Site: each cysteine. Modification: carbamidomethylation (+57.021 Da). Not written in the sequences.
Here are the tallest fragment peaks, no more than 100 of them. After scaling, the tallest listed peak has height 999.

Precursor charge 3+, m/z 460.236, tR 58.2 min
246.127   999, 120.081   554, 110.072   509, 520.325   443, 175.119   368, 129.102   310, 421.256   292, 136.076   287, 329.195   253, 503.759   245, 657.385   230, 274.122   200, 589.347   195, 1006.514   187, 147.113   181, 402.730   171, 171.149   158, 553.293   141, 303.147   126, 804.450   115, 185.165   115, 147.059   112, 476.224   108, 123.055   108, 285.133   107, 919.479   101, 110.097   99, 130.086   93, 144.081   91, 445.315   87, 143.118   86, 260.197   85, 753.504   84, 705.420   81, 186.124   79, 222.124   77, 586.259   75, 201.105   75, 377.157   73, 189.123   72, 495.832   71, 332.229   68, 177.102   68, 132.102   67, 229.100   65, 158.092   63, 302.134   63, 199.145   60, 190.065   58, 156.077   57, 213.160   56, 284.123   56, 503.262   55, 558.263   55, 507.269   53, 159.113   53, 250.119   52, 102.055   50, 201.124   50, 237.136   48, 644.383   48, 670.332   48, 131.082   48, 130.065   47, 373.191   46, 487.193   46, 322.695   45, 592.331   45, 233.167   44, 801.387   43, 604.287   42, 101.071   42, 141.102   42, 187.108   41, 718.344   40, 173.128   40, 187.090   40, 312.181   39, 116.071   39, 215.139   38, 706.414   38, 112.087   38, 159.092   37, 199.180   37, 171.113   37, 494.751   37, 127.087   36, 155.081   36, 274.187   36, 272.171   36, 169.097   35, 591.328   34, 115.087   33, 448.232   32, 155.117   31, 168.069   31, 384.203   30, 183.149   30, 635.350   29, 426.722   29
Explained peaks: {"y1": 175.119, "y2": 274.187, "y3": 421.256, "y4": 520.325, "y5": 657.385, "y5 2+": 329.195, "y6": 804.450, "y6 2+": 402.730, "y7": 919.479, "y8": 1006.514, "y8 2+": 503.759, "y9 2+": 553.293, "b2": 274.122, "b3": 373.191, "y1-NH3": 158.092, "y8-H2O 2+": 494.751, "a1": 147.059, "a2": 246.127, "VS-CO internal": 159.113, "VS-H2O internal": 169.097, "VV-CO internal": 171.149, "VS internal": 187.108, "VV internal": 199.145, "HV internal": 237.136, "VSD-H2O internal": 284.123, "FH internal": 285.133, "VSD internal": 302.134, "FHV internal": 384.203, "SDFH internal": 487.193, "H immonium": 110.072, "R-NH3 immonium": 112.087, "F immonium": 120.081}
Likeliest peptide: (+43.01)-MVVSDFHVFVR
Probability correct: 99%
Molecular formula: C63H95N17O16S | Monoisotopic mass: 1377.6863 Da | Matched intensity: 56% | Protein: Monoglyceride lipase (MGLL, Q99685) | Location: 88-98 | Species: Homo sapiens | Observed mass: 1377.686 Da | Residues the ladder does not order: M1-V2

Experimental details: Organism: Homo sapiens. Sample conditions: material: liver tissue; method: LC-MS/MS, Q Exactive HF. Proteolysis: trypsin. Dissociation method: HCD.